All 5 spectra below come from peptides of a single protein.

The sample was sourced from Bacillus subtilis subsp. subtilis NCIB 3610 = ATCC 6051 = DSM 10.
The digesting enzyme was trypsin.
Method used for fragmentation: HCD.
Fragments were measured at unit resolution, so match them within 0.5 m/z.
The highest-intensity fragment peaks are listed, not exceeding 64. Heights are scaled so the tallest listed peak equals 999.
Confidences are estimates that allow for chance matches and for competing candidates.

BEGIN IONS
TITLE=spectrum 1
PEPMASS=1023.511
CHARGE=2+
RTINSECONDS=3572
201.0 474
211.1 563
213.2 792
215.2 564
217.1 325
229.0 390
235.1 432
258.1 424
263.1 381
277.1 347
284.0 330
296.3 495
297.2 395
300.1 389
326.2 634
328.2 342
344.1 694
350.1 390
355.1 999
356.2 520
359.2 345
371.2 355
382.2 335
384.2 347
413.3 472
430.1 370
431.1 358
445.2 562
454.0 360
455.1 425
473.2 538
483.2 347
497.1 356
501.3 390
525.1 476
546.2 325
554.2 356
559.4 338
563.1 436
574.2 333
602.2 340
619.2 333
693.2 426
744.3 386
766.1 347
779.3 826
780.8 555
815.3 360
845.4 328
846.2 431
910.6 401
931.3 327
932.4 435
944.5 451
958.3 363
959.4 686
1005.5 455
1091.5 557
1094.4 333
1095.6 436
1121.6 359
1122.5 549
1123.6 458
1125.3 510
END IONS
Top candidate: EVDFSDVYFEAGQSLLVK
Confidence in the match: very strong
Fragment annotation:
a2: 201.0
b2-H2O: 211.1
b2: 229.0
b3: 344.1
y3: 359.2
y5: 559.4
b6: 693.2
y7: 744.3
y8: 815.3
y9: 944.5
y10: 1091.5

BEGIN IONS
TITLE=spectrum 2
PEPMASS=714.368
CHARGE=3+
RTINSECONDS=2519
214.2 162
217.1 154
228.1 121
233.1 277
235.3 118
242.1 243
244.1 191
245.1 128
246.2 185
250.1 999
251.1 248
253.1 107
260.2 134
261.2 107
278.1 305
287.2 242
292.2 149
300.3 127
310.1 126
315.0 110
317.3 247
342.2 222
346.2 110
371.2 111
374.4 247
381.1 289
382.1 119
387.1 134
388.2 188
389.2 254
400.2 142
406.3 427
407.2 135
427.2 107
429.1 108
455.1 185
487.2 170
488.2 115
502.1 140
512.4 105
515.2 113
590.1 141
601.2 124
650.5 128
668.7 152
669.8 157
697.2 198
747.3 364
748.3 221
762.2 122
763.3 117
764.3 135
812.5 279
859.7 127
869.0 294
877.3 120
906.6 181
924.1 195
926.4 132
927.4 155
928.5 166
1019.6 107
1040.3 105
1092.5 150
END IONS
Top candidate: NYQLTGKPFTDEPYGIAVK
Confidence in the match: very strong
Fragment annotation:
y2-H2O: 228.1
y2: 246.2
a2: 250.1
b2: 278.1
y3: 317.3
y7^2+: 374.4
b3-H2O: 388.2
b3-NH3: 389.2
b3: 406.3
b3 isotope: 407.2
y5: 487.2
y6: 650.5
y7: 747.3
y7 isotope: 748.3
y10: 1092.5

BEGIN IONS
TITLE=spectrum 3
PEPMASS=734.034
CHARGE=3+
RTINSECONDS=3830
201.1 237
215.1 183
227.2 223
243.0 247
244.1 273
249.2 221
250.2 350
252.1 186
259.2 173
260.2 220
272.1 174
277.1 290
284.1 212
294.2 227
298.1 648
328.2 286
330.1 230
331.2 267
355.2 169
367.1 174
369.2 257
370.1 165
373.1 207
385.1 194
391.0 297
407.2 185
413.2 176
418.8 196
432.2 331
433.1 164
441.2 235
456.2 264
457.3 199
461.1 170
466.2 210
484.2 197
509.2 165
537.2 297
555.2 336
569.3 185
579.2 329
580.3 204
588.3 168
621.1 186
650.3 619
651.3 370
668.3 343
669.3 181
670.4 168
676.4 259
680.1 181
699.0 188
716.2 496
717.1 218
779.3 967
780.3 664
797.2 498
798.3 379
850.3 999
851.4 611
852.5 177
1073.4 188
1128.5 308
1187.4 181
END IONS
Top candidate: APEASVLEFENYAEAFTALK
Confidence in the match: very strong
Fragment annotation:
y2: 260.2
b3: 298.1
y3: 331.2
b4: 369.2
y4: 432.2
b5: 456.2
b6-H2O or b10^2+: 537.2
b6: 555.2
y5: 579.2
y6: 650.3
b7: 668.3
b7 isotope: 669.3
y7: 779.3
b8: 797.2
y8: 850.3
y8 isotope: 851.4
b10: 1073.4
b11: 1187.4

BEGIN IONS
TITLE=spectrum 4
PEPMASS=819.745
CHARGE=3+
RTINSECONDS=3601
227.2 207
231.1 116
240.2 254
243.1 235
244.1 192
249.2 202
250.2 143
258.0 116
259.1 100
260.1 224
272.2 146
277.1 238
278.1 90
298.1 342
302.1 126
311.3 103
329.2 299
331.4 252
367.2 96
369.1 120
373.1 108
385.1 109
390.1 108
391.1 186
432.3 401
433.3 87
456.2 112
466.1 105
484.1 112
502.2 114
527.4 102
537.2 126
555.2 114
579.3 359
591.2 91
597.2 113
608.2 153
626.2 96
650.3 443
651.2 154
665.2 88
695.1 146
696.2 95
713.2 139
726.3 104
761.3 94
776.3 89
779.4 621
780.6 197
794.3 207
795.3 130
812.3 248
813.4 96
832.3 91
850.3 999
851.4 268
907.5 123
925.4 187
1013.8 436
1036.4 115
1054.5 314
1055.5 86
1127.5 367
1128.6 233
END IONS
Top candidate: EKAPEASVLEFENYAEAFTALK
Confidence in the match: very strong
Fragment annotation:
y2-NH3: 243.1
b2: 258.0
y2: 260.1
b3: 329.2
y4: 432.3
y4 isotope: 433.3
b5-H2O: 537.2
b5: 555.2
y5: 579.3
b6-H2O: 608.2
b6: 626.2
y6: 650.3
y6 isotope: 651.2
b7: 713.2
y7: 779.4
y7 isotope: 780.6
b8-H2O: 794.3
b8-H2O isotope: 795.3
b8: 812.3
b8 isotope: 813.4
y8: 850.3
y8 isotope: 851.4
b9-H2O or y16-H2O^2+: 907.5
b9: 925.4
b18^2+: 1013.8
b10: 1054.5
b10 isotope: 1055.5
y10: 1127.5
y10 isotope: 1128.6

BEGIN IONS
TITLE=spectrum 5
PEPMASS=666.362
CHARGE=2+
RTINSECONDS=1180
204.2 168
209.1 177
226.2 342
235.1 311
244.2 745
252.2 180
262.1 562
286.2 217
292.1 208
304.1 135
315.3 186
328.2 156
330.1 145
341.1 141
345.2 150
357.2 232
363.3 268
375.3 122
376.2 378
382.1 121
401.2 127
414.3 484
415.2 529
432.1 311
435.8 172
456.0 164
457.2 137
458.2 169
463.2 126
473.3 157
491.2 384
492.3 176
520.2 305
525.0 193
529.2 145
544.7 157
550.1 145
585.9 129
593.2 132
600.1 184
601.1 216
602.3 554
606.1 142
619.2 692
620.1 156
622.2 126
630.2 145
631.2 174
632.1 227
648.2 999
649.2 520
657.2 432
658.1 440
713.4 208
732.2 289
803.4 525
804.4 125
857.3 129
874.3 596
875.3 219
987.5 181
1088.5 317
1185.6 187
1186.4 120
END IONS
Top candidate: KDTLAAIKDNDK
Confidence in the match: very strong
Fragment annotation:
b2: 244.2
y2: 262.1
b3-NH3: 328.2
b3: 345.2
y3: 376.2
b4: 458.2
y4: 491.2
b5: 529.2
y10^2+: 544.7
y11^2+ or y5-NH3: 602.3
y5: 619.2
y5 isotope: 620.1
precursor-H2O^2+: 657.2
b7: 713.4
y6: 732.2
y7: 803.4
y7 isotope: 804.4
y8: 874.3
y8 isotope: 875.3
y9: 987.5
y10: 1088.5
b11: 1185.6
b11 isotope: 1186.4

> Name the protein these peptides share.
ABC transporter glutamine-binding protein GlnH (glnH, O34563).

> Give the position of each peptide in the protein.
KDTLAAIKDNDK (36-47), EVDFSDVYFEAGQSLLVK (126-143), EKAPEASVLEFENYAEAFTALK (174-195), APEASVLEFENYAEAFTALK (176-195), NYQLTGKPFTDEPYGIAVK (218-236).

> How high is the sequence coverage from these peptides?
The peptides cover 71 of the 273 residues, i.e. 26%.